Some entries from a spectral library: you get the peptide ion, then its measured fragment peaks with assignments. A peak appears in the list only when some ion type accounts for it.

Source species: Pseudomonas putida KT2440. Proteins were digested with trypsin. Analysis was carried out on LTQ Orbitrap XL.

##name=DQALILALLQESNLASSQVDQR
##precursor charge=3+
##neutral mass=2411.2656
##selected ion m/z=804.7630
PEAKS
- 175.119 (175) y_1
- 244.092 (738) b_2
- 298.210 (200) internal ALI
- 303.177 (733) y_2
- 315.129 (999) b_3
- 411.297 (97) internal ALIL
- 418.203 (109) y_3
- 428.213 (554) b_4
- 517.270 (118) y_4
- 541.297 (368) b_5
- 725.419 (189) b_7
- 732.361 (238) y_6
- 819.394 (966) y_7
- 890.429 (991) y_8
- 1204.583 (118) y_11
- 1333.629 (138) y_12
$$$$
Confidence: 99%

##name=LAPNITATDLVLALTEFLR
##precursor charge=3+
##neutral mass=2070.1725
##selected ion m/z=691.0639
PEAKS
- 157.133 (154) a_2
- 175.118 (237) y_1
- 185.129 (150) b_2
- 212.103 (131) internal PN
- 325.187 (78) internal PNI
- 435.272 (155) y_3
- 564.312 (362) y_4
- 665.359 (982) y_5
- 778.441 (839) y_6
- 849.481 (999) y_7
- 897.459 (223) b_9
- 962.567 (528) y_8
- 1010.544 (162) b_10
- 1061.646 (35) y_9
- 1109.609 (125) b_11
$$$$
Confidence: 99%

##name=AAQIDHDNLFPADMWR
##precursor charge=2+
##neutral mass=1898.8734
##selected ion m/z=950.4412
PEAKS
- 175.119 (136) y_1
- 271.139 (419) b_3
- 492.239 (455) y_3
- 701.323 (202) y_11^2
- 751.332 (177) b_7
- 775.351 (999) y_6
- 922.419 (482) y_7
- 941.425 (113) prec-18^2
- 941.928 (301) prec-17^2
- 978.454 (189) b_9
- 1125.534 (237) b_10
- 1149.557 (216) y_9
- 1264.573 (319) y_10
- 1401.650 (53) y_11
- 1516.658 (268) y_12
$$$$
Confidence: 99%

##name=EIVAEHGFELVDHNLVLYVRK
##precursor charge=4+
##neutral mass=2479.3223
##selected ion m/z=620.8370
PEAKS
- 215.138 (923) a_2
- 324.192 (80) b_3-18
- 565.345 (625) y_4
- 571.345 (82) y_9^2
- 647.018 (202) y_16^3
- 647.356 (297) y_16^3 M+1
- 678.429 (999) y_5
- 713.716 (530) y_18^3
- 746.737 (386) y_19^3
- 747.068 (785) y_19^3 M+1
- 777.502 (323) y_6
- 786.873 (214) b_14-18^2
- 843.413 (652) b_15-18^2
- 890.576 (83) y_7
- 901.505 (165) y_15^2
$$$$
Confidence: 90%

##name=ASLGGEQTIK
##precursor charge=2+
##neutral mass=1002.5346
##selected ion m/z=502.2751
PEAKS
- 84.081 (63) immonium K-17
- 86.097 (999) immonium L/I
- 129.102 (49) y_1-18
- 130.086 (23) y_1-17
- 131.082 (134) a_2
- 147.112 (70) y_1
- 159.076 (138) b_2
- 171.113 (27) internal LG
- 173.128 (174) internal SL-28
- 201.123 (38) internal SL
- 254.149 (113) b_3-18
- 260.196 (39) y_2
- 361.243 (22) y_3
- 423.240 (68) y_8^2
- 675.368 (119) y_6
- 732.386 (670) y_7
- 845.473 (107) y_8
$$$$
Confidence: 85%
Alternatives: ASLGGEQTLK, 15%